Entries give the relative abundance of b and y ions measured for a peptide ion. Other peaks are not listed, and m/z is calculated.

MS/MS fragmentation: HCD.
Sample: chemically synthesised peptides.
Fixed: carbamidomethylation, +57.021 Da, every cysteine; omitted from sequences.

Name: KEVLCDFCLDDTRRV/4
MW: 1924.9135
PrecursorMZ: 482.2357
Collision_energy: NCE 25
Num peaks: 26
118.086 124 y1+
235.652 11 b4++
258.145 34 b2+
266.172 131 y4++
315.668 58 b5++
323.685 31 y5++
345.506 33 y8+++
357.213 164 b3+
373.181 44 b6++
381.199 79 y6++
394.529 76 y9+++
437.741 456 y7++
446.715 22 b7++
470.297 301 b4+
486.215 89 y11+++
517.756 999 y8++
523.910 30 y12+++
531.336 16 y4+
591.290 404 y9++
630.328 57 b5+
640.786 15 b10++
646.363 20 y5+
648.804 471 y10++
728.819 78 y11++
745.355 292 b6+
892.423 57 b7+

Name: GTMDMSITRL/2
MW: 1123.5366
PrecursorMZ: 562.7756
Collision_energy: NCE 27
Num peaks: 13
132.102 206 y1+
159.076 237 b2+
288.203 70 y2+
290.117 50 b3+
389.251 288 y3+
405.144 250 b4+
483.741 78 y8++
502.335 269 y4+
536.184 110 b5+
589.367 919 y5+
720.407 657 y6+
835.434 999 y7+
966.475 465 y8+

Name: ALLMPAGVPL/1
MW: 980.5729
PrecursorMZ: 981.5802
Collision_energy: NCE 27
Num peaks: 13
185.128 16 b2+
229.155 74 y2+
298.213 163 b3+
328.223 7 y3+
429.253 75 b4+
526.306 26 b5+
553.334 368 y6+
597.343 29 b6+
654.364 135 b7+
684.375 61 y7+
753.433 999 b8+
797.459 4 y8+
850.486 12 b9+

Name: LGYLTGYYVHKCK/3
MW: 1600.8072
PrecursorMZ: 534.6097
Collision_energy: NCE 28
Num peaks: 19
147.113 124 y1+
171.113 223 b2+
307.143 91 y2+
334.176 271 b3+
417.718 62 y6++
435.238 84 y3+
447.260 24 b4+
499.250 89 y7++
527.761 374 y8++
572.297 140 y4+
578.284 959 y9++
634.826 692 y10++
671.366 87 y5+
716.358 485 y11++
744.869 999 y12++
834.429 108 y6+
931.456 44 b8+
1054.514 58 y8+
1155.562 61 y9+

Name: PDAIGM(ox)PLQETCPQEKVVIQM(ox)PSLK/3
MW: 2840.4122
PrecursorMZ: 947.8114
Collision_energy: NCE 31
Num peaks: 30
147.113 57 y1+
213.087 358 b2+
260.197 49 y2+
284.124 999 b3+
347.229 22 y3+
397.208 218 b4+
444.282 383 y4+
454.230 105 b5+
591.317 89 y5+
601.265 258 b6+
719.376 112 y6+
756.926 66 y13++
811.402 39 b8+
832.460 141 y7+
836.942 30 y14++
887.466 54 y15++
931.528 141 y8+
939.460 73 b9+
951.987 43 y16++
955.953 26 b17++
1016.016 31 y17++
1030.597 98 y9+
1068.503 33 b10+
1072.558 32 y18++
1121.084 230 y19++
1158.692 33 y10+
1169.551 31 b11+
1223.113 45 y21++
1329.581 33 b12+
1512.845 66 y13+

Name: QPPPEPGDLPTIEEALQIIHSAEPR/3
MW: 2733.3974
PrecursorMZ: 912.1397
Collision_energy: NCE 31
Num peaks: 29
175.119 74 y1+
226.119 728 b2+
272.172 999 y2+
348.675 115 y6++
401.214 62 y3+
461.759 48 y8++
472.251 561 y4+
525.788 98 y9++
549.267 122 b5+
559.283 418 y5+
582.330 71 y10++
617.849 65 y11++
696.342 418 y6+
803.433 51 y14++
809.426 393 y7+
902.484 203 y16++
922.510 283 y8+
931.452 88 b9+
959.026 79 y17++
1050.569 255 y9+
1093.576 423 y20++
1158.098 51 y21++
1163.653 108 y10+
1206.624 176 y22++
1242.636 75 b12+
1255.150 792 y23++
1363.733 55 y12+
1492.775 56 y13+
1803.960 56 y16+

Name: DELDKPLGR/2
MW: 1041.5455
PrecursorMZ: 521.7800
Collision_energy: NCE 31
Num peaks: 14
175.119 96 y1+
232.140 54 y2+
245.077 642 b2+
285.690 88 y5++
343.203 93 y6++
358.161 92 b3+
399.745 424 y7++
442.277 999 y4+
464.267 266 y8++
473.188 61 b4+
570.372 385 y5+
601.283 34 b5+
685.399 443 y6+
798.483 169 y7+

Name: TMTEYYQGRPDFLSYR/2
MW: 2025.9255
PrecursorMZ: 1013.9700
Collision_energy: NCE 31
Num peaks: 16
175.119 338 y1+
233.095 179 b2+
334.143 95 b3+
425.214 51 y3+
463.186 74 b4+
555.788 65 y9++
685.367 999 y5+
782.881 451 y12++
789.312 85 b6+
847.402 89 y13++
897.446 402 y7+
897.926 89 y14++
963.446 83 y15++
1130.494 194 b9+
1342.573 673 b11+
1602.726 61 b13+

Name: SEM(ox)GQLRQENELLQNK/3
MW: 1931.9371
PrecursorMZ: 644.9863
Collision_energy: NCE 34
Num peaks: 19
147.113 285 y1+
217.082 841 b2+
261.156 999 y2+
364.117 149 b3+
389.214 377 y3+
502.298 557 y4+
595.267 25 b10++
615.382 361 y5+
636.339 244 y10++
659.788 81 b11++
692.881 333 y11++
744.425 126 y6+
756.910 97 y12++
785.421 821 y13++
858.468 151 y7+
858.939 477 y14++
987.511 37 y8+
1075.484 36 b9+
1318.569 29 b11+

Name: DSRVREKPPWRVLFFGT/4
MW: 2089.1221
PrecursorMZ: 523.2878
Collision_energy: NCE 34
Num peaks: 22
120.066 594 y1+
177.087 181 y2+
203.066 7 b2+
307.672 29 b5++
324.155 10 y3+
359.167 7 b3+
372.193 41 b6++
436.241 86 b7++
469.925 90 b11+++
484.767 6 b8++
502.948 60 b12+++
540.642 265 b13+++
589.665 999 b14+++
614.337 12 b5+
626.333 8 b10++
630.028 389 y15+++
638.688 703 b15+++
657.695 735 b16+++
659.039 23 y16+++
704.384 8 b11++
810.460 13 b13++
883.994 35 b14++